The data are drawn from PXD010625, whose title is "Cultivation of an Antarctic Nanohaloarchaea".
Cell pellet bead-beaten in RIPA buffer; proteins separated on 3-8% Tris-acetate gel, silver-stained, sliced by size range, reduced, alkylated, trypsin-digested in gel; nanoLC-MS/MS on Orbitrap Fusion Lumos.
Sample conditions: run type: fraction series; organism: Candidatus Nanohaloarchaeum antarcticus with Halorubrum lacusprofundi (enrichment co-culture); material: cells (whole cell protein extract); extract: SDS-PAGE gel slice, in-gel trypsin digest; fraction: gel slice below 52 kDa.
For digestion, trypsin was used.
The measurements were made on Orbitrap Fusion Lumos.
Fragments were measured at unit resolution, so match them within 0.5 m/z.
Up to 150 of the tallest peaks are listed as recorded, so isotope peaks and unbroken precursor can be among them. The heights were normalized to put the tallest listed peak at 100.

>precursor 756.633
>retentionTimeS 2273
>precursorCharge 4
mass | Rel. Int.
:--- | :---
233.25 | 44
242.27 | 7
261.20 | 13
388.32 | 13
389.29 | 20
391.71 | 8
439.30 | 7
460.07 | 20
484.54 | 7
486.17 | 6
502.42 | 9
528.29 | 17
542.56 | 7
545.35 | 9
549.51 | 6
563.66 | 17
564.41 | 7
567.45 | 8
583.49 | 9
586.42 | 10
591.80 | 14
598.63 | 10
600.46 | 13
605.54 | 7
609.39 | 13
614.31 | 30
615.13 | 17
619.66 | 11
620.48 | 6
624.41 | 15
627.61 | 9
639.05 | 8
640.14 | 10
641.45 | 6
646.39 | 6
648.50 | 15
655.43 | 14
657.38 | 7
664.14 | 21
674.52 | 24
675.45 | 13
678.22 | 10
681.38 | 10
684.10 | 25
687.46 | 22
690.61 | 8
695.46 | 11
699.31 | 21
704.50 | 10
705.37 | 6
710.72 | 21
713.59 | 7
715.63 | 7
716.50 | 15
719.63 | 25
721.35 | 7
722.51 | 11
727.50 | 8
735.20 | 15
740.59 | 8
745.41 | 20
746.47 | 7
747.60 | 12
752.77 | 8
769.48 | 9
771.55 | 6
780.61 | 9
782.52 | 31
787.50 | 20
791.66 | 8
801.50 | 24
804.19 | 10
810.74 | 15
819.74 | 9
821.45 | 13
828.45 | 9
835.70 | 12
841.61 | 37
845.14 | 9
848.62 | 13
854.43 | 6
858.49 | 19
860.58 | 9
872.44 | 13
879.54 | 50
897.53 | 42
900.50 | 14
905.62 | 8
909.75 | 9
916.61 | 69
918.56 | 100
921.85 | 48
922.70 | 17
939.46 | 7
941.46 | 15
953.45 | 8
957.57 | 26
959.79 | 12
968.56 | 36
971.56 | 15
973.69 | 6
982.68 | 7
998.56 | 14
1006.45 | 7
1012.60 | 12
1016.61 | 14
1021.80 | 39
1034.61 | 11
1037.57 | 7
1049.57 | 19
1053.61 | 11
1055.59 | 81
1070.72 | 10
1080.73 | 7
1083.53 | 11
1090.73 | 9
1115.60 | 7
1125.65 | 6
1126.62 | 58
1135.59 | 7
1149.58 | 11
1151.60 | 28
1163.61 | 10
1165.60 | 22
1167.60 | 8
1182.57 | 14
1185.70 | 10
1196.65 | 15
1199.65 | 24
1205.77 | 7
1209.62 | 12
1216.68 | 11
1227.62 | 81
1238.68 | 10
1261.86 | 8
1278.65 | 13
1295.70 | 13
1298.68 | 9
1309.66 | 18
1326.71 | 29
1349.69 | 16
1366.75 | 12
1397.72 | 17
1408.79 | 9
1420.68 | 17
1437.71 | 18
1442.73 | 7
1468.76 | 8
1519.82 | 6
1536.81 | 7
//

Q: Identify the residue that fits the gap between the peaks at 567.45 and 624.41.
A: For a gap of 56.96, the match is glycine (G), with residue mass 57.02.

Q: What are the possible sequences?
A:
1. FIQLLDDHPTFDLAAVTASADSAGKTYR, near certain

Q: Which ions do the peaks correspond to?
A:
a2: 233.25
b2: 261.20
b3: 389.29
y7++: 391.71
y3: 439.30
b4: 502.42
y10++ or y16+++: 528.29
y4: 567.45
y5: 624.41
y6: 695.46
y15++: 735.20
y7: 782.52
y16++: 791.66
b7-NH3: 828.45
y24+++: 841.61
y25+++ or y8-H2O: 879.54
y8: 897.53
y9: 968.56
b8: 982.68
y20++: 1021.80
y10-H2O: 1037.57
y10: 1055.59
y11: 1126.62
b10-NH3: 1163.61
y12-H2O: 1209.62
y12: 1227.62
y24++: 1261.86
y13: 1326.71
y14: 1397.72
b12: 1442.73
y15: 1468.76